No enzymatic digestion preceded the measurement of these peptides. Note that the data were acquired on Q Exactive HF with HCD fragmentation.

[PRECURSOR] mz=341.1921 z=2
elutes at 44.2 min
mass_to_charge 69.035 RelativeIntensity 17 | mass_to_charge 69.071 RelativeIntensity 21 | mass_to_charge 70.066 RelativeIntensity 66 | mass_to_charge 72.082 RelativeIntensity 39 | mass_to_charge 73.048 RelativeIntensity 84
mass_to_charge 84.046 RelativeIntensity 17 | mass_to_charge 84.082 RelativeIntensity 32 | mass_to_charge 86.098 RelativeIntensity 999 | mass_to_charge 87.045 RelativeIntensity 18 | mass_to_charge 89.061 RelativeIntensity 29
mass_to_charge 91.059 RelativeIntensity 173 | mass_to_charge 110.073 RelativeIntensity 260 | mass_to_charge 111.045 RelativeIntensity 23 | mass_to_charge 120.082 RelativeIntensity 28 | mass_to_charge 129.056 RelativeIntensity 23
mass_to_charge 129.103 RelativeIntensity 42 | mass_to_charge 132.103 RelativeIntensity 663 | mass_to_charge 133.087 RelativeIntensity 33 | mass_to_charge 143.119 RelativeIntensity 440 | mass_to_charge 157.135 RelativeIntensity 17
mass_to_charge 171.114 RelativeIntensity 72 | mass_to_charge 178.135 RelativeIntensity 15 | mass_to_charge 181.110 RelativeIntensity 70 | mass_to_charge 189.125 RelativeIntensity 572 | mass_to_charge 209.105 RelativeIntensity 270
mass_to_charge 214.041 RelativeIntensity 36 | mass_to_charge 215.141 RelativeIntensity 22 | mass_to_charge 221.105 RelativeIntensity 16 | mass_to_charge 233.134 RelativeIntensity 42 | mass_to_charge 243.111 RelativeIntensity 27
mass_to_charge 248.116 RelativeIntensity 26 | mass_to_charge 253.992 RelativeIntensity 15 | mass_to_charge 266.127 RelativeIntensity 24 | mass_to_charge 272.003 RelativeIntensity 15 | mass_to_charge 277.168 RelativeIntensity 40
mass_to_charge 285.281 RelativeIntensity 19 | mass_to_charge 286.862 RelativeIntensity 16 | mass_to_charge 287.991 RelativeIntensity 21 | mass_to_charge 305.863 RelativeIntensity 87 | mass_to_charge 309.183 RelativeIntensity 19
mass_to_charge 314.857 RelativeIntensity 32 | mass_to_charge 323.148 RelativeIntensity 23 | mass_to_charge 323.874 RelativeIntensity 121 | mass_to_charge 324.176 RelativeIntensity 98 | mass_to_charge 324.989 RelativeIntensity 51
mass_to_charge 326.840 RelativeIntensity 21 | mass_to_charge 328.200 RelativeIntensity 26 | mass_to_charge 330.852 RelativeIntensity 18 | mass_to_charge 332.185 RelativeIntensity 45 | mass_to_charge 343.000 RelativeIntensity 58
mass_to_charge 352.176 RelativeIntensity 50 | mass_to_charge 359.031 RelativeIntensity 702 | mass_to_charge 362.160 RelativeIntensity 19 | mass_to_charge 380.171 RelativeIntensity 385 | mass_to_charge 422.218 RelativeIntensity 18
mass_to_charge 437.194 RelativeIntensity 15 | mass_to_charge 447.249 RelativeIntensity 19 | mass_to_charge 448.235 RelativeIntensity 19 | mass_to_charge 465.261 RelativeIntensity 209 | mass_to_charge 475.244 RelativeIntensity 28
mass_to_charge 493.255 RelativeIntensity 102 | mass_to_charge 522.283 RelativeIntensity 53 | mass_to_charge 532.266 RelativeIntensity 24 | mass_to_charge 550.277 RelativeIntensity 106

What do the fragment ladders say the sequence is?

The precursor at m/z 341.1921, charge 2+, has a neutral mass of 680.370 Da.

b series read N-terminus first; origin at a proton (1.007):
b2 209.105: +208.098 = possibly A + H (order not shown)
b3 266.127: +57.022 = G
b4 323.148: +57.021 = G
b5 380.171: +57.023 = G
b6 493.255: +113.084 = L/I
b7 550.277: +57.022 = G
Beyond the last b ion, up to the whole peptide (MH+, less water): 113.09 = L/I

Together the steps give {208.098}GGGLGL, with each open stretch written as its mass. Read L as L or I.

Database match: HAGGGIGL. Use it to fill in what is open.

HA accounts for the 208.098 gap (calc. 208.096).
The peptide's calculated mass is 680.361 Da.

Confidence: 99%
Ion assignments: 86.098 [immonium L/I], 132.103 [y1], 189.125 [y2], 380.171 [b5], 209.105 [b2], 110.073 [immonium H], 465.261 [a6], 550.277 [b7], 493.255 [b6], 171.114 [y2-H2O], 181.110 [a2], 522.283 [a7], 352.176 [a5], 332.185 [parent-H2O^2], 475.244 [b6-H2O], 243.111 [int. AGGG], 248.116 [b3-H2O], 266.127 [b3], 532.266 [b7-H2O], 323.148 [b4], 362.160 [b5-H2O]